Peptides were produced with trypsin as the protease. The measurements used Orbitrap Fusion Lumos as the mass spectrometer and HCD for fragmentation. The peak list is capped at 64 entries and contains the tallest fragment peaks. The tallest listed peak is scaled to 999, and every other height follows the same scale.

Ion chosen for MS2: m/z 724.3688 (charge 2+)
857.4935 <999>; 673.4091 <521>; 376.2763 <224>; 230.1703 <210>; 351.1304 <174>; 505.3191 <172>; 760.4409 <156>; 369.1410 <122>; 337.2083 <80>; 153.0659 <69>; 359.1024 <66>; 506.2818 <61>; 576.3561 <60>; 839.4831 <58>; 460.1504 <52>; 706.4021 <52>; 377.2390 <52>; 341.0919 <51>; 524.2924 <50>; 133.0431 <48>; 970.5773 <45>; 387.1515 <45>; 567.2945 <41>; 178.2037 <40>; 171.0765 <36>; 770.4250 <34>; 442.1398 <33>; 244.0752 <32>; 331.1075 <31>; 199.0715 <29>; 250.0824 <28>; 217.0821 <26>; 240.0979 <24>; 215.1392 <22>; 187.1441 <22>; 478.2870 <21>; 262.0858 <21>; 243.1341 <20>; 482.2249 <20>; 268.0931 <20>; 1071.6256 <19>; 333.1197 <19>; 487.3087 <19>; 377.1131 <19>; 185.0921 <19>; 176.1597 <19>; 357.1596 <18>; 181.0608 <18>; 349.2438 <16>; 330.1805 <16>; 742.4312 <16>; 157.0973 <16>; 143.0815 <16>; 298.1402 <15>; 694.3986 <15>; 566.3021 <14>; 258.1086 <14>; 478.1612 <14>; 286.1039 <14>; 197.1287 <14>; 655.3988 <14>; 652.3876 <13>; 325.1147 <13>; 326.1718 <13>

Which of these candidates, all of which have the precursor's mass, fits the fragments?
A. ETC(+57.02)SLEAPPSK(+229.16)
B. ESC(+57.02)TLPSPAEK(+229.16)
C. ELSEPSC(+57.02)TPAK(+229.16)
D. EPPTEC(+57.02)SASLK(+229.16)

B, ESC(+57.02)TLPSPAEK(+229.16). Ion types: b and y; matched: 4 for A, 11 for B, 2 for C and 1 for D.

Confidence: very strong, 99%
Marked peaks: 376.2763 -> y1 +K(+229.16), 505.3191 -> y2 +E, 576.3561 -> y3 +A, 673.4091 -> y4 +P, 760.4409 -> y5 +S, 857.4935 -> y6 +P, 970.5773 -> y7 +L, 1071.6256 -> y8 +T, 217.0821 -> b2 +ES, 377.1131 -> b3 +C(+57.02), 478.1612 -> b4 +T, 487.3087 -> y2-18, 655.3988 -> y4-18, 742.4312 -> y5-18, 839.4831 -> y6-18, 199.0715 -> b2-18, 359.1024 -> b3-18, 460.1504 -> b4-18, 157.0973 -> internal PS-28, 185.0921 -> internal PS, 187.1441 -> internal TL-28, 197.1287 -> internal TL-18, 215.1392 -> internal TL, 244.0752 -> internal C(+57.02)T-18, 262.0858 -> internal C(+57.02)T, 298.1402 -> internal PAE, 482.2249 -> internal PSPAE, 133.0431 -> C(cam) immonium, 230.1703 -> cleaved tag